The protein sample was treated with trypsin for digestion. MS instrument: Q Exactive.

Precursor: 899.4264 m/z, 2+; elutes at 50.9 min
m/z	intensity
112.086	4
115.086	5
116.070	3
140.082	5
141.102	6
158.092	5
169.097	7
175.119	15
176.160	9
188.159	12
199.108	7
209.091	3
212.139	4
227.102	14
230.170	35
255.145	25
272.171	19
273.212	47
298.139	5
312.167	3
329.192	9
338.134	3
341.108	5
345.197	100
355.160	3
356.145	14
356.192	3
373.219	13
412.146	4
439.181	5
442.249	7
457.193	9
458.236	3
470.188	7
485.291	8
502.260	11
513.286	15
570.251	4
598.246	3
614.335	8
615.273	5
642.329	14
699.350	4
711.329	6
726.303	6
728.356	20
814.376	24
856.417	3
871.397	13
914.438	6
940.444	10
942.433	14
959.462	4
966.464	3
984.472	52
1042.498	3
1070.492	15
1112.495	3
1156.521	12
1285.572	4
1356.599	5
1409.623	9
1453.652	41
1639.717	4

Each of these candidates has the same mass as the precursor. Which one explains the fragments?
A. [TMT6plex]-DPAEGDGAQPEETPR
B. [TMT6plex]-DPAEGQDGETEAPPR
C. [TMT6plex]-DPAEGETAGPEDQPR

A, peptide [TMT6plex]-DPAEGDGAQPEETPR. Matching b and y ions: 20 for A, 13 for B and 11 for C.

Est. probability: 99%
Fragment annotation:
* 345.197 = b1
* 984.472 = y9
* 1453.652 = y14
* 230.170 = whole tag
* 255.145 = y2-NH3
* 814.376 = b6
* 728.356 = y6
* 272.171 = y2
* 175.119 = y1
* 513.286 = b3
* 1070.492 = b9
* 942.433 = b8
* 227.102 = internal-PE
* 642.329 = b4
* 356.145 = internal-PEE
* 373.219 = y3
* 871.397 = b7
* 1156.521 = y11
* 502.260 = y4
* 457.193 = internal-PEET
* 485.291 = a3
* 614.335 = a4
* 470.188 = internal-PAEGD
* 169.097 = internal-PA
* 442.249 = b2
* 199.108 = internal-TP
* 914.438 = a8
* 141.102 = internal-PA-CO
* 711.329 = y6-NH3
* 298.139 = internal-PAE
* 158.092 = y1-NH3
* 1356.599 = y13
* 1285.572 = y12
* 570.251 = y11-NH3++
* 699.350 = b5
* 112.086 = imm R-NH3
* 355.160 = internal-QPE
* 338.134 = internal-PEE-H2O
* 209.091 = internal-PE-H2O
* 1042.498 = a9
* 356.192 = y3-NH3
* 856.417 = y7
* 966.464 = y9-H2O